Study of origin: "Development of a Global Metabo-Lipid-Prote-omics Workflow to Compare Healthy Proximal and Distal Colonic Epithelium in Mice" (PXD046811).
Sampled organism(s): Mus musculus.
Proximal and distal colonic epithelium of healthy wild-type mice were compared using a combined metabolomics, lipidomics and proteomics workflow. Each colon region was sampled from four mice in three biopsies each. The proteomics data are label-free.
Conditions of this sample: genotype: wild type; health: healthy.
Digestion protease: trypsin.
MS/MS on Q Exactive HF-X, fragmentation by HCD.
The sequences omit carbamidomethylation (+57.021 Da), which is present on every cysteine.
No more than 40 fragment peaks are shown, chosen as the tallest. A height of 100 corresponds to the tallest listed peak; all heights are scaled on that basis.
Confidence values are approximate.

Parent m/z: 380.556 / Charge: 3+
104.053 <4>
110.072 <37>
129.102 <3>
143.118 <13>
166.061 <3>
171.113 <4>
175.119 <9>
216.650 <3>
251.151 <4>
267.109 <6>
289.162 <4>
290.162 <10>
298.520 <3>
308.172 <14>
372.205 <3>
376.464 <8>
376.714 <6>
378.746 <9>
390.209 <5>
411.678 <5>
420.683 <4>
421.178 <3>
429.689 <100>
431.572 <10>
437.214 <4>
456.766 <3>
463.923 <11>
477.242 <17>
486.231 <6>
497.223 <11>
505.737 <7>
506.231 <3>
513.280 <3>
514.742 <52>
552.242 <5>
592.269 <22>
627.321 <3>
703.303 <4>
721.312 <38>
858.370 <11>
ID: INPSGVKPTAR
Confidence in the match: 60%
Fragment matches: 175.119: y(1), 456.766: y(9)++
Probably co-isolated: LGIHEDSTNR (3+, m/z 381.19): 171.113: b(2), 289.162: y(2), 390.209: y(3), 477.242: y(4), 592.269: y(5), 721.312: y(6), 858.370: y(7)